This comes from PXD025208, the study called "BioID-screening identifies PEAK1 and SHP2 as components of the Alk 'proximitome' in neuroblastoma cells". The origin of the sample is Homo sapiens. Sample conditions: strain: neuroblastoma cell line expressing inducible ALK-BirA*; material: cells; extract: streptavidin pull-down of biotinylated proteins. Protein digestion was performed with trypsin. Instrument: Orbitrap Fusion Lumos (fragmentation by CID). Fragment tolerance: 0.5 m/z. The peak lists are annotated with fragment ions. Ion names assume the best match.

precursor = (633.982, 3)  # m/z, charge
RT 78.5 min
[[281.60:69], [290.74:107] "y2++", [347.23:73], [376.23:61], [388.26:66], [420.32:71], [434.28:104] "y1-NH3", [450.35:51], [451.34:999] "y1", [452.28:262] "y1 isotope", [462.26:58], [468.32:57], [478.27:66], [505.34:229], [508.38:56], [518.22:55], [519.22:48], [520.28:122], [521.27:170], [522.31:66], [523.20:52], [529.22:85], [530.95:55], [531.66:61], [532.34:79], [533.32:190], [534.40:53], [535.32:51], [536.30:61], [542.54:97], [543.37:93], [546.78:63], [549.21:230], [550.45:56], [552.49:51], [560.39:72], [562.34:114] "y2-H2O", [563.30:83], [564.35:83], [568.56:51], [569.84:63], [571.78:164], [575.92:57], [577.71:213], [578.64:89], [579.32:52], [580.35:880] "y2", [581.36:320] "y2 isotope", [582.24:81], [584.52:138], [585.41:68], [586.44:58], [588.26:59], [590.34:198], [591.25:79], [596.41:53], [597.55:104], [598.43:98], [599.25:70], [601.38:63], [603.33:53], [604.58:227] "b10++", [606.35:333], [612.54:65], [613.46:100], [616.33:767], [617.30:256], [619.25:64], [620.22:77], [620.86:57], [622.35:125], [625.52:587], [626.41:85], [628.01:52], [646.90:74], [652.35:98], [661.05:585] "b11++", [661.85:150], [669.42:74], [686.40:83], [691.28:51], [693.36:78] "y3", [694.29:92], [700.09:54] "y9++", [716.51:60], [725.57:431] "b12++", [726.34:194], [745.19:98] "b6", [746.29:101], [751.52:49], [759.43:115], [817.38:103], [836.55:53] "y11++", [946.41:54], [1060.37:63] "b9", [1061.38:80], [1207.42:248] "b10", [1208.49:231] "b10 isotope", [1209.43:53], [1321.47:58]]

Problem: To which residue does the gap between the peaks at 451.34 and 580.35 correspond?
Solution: Gap 129.01: glutamate (E), residue mass 129.04.

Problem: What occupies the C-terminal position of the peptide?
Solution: Lysine (K).

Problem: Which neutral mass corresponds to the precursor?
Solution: The calculation (m/z − 1.00728) × 3 returns 1898.924 Da.

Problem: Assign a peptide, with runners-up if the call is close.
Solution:
1) IDSWENAEDFLEK(+304.21) | 0.99

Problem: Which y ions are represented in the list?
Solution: y1, y2, y3, y9 and y11.